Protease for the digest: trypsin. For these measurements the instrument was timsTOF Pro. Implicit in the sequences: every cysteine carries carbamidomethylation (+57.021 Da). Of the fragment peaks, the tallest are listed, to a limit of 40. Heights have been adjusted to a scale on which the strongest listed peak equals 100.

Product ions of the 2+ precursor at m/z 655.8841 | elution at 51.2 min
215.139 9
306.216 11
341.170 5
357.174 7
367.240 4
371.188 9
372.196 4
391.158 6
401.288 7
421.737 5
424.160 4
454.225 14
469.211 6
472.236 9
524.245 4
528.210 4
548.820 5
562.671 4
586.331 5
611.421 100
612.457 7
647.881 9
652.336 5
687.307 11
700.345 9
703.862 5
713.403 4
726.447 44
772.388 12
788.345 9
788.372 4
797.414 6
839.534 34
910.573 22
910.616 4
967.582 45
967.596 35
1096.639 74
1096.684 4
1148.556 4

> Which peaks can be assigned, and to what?
401.288  y3+ +LLR
611.421  y5+ +PL
726.447  y6+ +D
839.534  y7+ +L
910.573  y8+ +A
967.596  y9+ +G
1096.639  y10+ +Q[+0.9840]
548.820  y10++
215.139  b2+ +TI
472.236  b5+ +Q[+0.9840]GA
700.345  b7+ +LD
797.414  b8+ +P
454.225  b5-H2O+
357.174  int(GALD)

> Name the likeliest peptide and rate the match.
TIQ[+0.9840]GALDPLLLR
Reliability: very high

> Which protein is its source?
Uroporphyrinogen decarboxylase (hemE, B8GW41), residues 287 to 298.

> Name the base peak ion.
The peak at m/z 611.421 is assigned to y5+, which represents the last 5 residues (PLLLR), charge 1+.

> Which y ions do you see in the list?
y3, y5, y6, y7, y8, y9 and y10.

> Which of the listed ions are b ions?
b2, b5, b7 and b8.